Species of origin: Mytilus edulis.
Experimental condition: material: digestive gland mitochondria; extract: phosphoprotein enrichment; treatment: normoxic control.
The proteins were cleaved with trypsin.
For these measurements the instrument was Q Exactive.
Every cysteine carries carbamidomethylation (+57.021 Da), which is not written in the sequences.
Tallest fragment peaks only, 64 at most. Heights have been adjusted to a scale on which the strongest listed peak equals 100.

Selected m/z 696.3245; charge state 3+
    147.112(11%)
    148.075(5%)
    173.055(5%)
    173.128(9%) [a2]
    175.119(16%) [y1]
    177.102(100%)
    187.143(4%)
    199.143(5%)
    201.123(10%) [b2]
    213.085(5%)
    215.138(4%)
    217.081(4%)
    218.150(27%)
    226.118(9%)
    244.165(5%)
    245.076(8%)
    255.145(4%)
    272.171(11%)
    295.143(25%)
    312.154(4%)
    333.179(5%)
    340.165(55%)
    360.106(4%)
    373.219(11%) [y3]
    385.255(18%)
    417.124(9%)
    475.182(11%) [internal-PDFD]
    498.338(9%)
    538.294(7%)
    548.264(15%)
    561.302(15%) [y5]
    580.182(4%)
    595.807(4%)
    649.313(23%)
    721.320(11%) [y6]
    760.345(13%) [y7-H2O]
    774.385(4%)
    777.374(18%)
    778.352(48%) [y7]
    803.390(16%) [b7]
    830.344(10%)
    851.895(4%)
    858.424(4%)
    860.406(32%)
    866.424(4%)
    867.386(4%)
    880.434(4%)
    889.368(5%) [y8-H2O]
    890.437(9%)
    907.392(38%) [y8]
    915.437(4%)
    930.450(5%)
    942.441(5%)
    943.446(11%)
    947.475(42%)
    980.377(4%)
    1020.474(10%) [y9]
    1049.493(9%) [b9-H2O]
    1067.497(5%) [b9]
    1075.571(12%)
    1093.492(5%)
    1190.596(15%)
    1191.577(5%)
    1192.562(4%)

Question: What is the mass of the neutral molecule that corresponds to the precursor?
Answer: 2085.952 Da, the result of (m/z minus 1.00728) times 3.

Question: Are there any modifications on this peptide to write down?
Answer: No modification to report.

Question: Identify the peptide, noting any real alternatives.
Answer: SIKPDFDYTLEGCSTPTR - 0.85

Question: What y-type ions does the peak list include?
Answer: y1, y3, y5, y6, y7, y8 and y9.

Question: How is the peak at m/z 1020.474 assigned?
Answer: The peak at m/z 1020.474 belongs to y9, i.e. the last 9 residues (LEGCSTPTR), charge 1+.

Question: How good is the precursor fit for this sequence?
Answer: m/z calculated: 696.3299. Resulting error: -7.7 ppm.